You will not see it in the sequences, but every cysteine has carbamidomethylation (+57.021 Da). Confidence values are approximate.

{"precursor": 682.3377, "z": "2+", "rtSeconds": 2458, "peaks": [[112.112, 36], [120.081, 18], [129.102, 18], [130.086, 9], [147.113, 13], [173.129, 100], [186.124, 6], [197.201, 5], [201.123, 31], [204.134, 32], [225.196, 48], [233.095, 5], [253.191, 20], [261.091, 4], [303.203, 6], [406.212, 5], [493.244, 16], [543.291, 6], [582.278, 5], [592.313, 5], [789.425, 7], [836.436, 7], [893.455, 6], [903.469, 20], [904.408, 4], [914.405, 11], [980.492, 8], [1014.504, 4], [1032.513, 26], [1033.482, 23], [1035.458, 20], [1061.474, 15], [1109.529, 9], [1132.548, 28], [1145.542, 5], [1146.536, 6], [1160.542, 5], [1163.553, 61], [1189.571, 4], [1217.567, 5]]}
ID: none found
Neutral mass: 1362.661 Da

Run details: The sample was digested using trypsin. Spectra from Q Exactive.